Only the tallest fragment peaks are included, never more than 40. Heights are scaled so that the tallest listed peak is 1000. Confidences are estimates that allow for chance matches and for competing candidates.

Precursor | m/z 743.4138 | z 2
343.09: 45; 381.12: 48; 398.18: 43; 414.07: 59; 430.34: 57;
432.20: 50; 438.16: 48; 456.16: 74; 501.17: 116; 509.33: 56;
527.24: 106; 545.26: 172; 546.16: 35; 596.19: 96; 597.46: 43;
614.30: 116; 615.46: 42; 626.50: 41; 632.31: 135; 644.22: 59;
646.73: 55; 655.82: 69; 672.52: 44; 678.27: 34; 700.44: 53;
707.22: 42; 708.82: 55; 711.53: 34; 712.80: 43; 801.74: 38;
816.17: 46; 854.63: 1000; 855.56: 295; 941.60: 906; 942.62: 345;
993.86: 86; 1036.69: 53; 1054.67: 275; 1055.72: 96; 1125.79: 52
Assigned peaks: b4-H2O 343.09; y4 430.34; b5 432.20; b6-H2O 527.24; b6 or y5 545.26; b7-H2O 614.30; b7-H2O 13C 615.46; y6-H2O 626.50; b7 632.31; y8 854.63; y8 13C 855.56; y9 941.60; y9 13C 942.62; y10-H2O 1036.69; y10 1054.67; y10 13C 1055.72; y11 1125.79
Potential peptides:
1) ASSDALSPLVDVALK [near certain]
Chemical formula: C65H112N16O23; Calculated monoisotopic mass: 1484.8086 Da; Precursor error: +3.0 ppm; Bonds covered: 5 of 14; Measured neutral mass: 1484.813 Da; Order not shown by the fragments: A1-D4, P8-D11, V12-K15

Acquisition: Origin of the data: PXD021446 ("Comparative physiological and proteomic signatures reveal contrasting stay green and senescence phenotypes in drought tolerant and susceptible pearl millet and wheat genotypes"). Organisms in this study: Triticum aestivum and [Pennisetum] glaucum subsp. monodii. Conditions of this sample: extract: total protein, SDS-PAGE pre-fractionated, in-gel tryptic digest. The proteins had been digested by trypsin. MS2 spectra: CID, acquired on LTQ Orbitrap Elite. MS2 resolution: low (0.5 m/z tolerance).